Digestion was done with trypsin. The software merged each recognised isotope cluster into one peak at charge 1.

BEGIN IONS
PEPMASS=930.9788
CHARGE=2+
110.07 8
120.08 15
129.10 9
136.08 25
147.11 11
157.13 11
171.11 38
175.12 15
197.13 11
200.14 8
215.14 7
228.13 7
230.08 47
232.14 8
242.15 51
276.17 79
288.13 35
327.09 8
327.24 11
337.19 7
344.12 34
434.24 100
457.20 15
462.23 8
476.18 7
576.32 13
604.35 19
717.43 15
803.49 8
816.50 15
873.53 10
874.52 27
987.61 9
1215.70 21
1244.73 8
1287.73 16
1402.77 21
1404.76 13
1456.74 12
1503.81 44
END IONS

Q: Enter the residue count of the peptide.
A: Peptide length = 16 residues.

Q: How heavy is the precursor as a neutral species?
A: 1859.943 Da, calculated as (m/z − 1.00728) × 2.

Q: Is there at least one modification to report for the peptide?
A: Yes, it has carbamidomethylation on C5 and oxidation to kynurenine on W15.

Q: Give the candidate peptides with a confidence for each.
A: NDNLC[Carbamidomethyl]SDLIVLGLPW[Trp->Kynurenin]K
P(correct): 90%

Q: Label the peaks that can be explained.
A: [(434.24, "y3"), (230.08, "b2"), (344.12, "b3"), (604.35, "y5"), (816.50, "y7"), (717.43, "y6"), (457.20, "b4"), (1404.76, "y12"), (147.11, "y1"), (129.10, "y1-18"), (1244.73, "y11"), (327.09, "b3-17"), (476.18, "internal LC[Carbamidomethyl]SD"), (337.19, "y2")]

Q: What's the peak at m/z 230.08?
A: The ion at m/z 230.08 is b2, corresponding to the first 2 residues (ND), charge 1+.